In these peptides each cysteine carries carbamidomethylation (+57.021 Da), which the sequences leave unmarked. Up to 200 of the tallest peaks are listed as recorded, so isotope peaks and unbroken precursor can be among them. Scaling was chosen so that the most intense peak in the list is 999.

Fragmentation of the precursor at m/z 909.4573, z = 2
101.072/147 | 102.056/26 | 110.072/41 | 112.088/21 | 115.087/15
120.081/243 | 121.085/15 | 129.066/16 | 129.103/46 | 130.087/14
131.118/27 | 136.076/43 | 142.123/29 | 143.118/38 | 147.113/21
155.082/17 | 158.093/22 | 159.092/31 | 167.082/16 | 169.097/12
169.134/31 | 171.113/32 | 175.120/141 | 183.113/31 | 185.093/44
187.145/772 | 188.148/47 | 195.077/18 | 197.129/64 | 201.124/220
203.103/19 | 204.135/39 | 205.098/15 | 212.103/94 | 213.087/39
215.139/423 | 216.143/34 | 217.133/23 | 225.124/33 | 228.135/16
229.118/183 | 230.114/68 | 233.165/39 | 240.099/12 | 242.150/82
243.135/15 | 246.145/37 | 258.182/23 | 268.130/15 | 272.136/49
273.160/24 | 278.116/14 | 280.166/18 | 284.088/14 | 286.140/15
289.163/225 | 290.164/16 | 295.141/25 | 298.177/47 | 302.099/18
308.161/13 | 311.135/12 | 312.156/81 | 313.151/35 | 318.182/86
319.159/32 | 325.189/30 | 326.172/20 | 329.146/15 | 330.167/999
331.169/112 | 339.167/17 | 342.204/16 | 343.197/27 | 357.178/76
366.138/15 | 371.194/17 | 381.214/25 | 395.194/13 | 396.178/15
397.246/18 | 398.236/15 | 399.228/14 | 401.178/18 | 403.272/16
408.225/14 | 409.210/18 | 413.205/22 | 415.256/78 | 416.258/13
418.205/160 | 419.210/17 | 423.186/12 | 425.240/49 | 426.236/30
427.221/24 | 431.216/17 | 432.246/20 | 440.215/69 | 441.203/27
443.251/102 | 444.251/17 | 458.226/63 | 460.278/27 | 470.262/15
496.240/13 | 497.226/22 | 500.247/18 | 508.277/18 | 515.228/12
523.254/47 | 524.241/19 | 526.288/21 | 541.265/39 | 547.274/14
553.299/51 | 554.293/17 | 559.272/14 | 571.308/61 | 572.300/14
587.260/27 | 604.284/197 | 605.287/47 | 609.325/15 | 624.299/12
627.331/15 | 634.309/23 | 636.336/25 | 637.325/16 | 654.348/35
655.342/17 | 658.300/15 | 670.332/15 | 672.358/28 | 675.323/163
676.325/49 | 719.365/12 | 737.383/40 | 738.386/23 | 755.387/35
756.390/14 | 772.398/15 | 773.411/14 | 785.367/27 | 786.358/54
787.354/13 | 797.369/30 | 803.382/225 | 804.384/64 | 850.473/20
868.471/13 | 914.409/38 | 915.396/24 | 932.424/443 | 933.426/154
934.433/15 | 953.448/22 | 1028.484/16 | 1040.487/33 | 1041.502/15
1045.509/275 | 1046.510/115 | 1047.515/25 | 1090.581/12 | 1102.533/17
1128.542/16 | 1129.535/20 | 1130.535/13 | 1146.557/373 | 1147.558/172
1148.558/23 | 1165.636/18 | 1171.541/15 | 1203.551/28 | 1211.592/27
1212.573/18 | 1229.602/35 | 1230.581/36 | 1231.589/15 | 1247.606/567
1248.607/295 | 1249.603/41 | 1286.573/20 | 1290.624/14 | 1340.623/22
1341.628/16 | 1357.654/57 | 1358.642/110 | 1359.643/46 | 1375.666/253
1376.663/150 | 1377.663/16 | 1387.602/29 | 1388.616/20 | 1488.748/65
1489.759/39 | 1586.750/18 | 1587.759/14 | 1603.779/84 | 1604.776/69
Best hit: TLDLQTTIEQAWENR - very strong, 99%
Modifications: none
Elemental formula: C78H124N22O28
Monoisotopic mass: 1816.8955 Da
Intensity explained: 78%
Bond coverage: 13 of 14
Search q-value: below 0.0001
Observed mass: 1816.900 Da
Residues the ladder does not order: T1-L2
Fragment annotation: 175.120 [y1 +R], 289.163 [y2 +N], 418.205 [y3 +E], 604.284 [y4 +W], 675.323 [y5 +A], 803.382 [y6 +Q], 932.424 [y7 +E], 1045.509 [y8 +I], 523.254 [y8 2+], 1146.557 [y9 +T], 1247.606 [y10 +T], 1375.666 [y11 +Q], 1488.748 [y12 +L], 1603.779 [y13 +D], 215.139 [b2 +TL], 330.167 [b3 +D], 443.251 [b4 +L], 571.308 [b5 +Q], 672.358 [b6 +T], 773.411 [b7 +T], 158.093 [y1-NH3], 272.136 [y2-NH3], 401.178 [y3-NH3], 587.260 [y4-NH3], 658.300 [y5-NH3], 785.367 [y6-H2O], 786.358 [y6-NH3], 914.409 [y7-H2O], 915.396 [y7-NH3], 1028.484 [y8-NH3], 1128.542 [y9-H2O], 1129.535 [y9-NH3], 1229.602 [y10-H2O], 1230.581 [y10-NH3], 1357.654 [y11-H2O], 1358.642 [y11-NH3], 1586.750 [y13-NH3], 197.129 [b2-H2O], 312.156 [b3-H2O], 425.240 [b4-H2O], 553.299 [b5-H2O], 654.348 [b6-H2O], 187.145 [a2], 415.256 [a4], 185.093 [TT-H2O internal], 201.124 [LD-CO internal], 203.103 [TT internal], 212.103 [QT-H2O internal], 225.124 [IE-H2O internal], 229.118 [LD internal], 230.114 [QT internal], 242.150 [LQ internal], 243.135 [IE internal], 311.135 [EQA-H2O internal], 325.189 [LQT-H2O internal], 329.146 [EQA internal], 342.204 [LDL internal], 343.197 [LQT internal], 357.178 [DLQ internal], 371.194 [IEQ internal], 458.226 [DLQT internal], 470.262 [LDLQ internal], 515.228 [EQAW internal], 101.072 [imm Q], 102.056 [imm E], 112.088 [imm R-NH3], 159.092 [imm W], 188.148 [a2 iso1], 216.143 [b2 iso1], 290.164 [y2 iso1], 331.169 [b3 iso1], 416.258 [a4 iso1], 419.210 [y3 iso1], 444.251 [b4 iso1], 605.287 [y4 iso1], 676.325 [y5 iso1], 804.384 [y6 iso1], 933.426 [y7 iso1], 934.433 [y7 iso2], 1046.510 [y8 iso1], 1047.515 [y8 iso2], 1130.535 [y9-NH3 iso1], 1147.558 [y9 iso1], 1148.558 [y9 iso2], 1231.589 [y10-NH3 iso1], 1248.607 [y10 iso1], 1249.603 [y10 iso2], 1359.643 [y11-NH3 iso1], 1376.663 [y11 iso1], 1377.663 [y11 iso2], 1489.759 [y12 iso1], 1587.759 [y13-NH3 iso1], 1604.776 [y13 iso1]

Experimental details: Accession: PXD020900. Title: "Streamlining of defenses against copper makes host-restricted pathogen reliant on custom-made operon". Source species: Bordetella bronchiseptica. Proteins were digested with trypsin. Measurements were performed with Q Exactive as the instrument.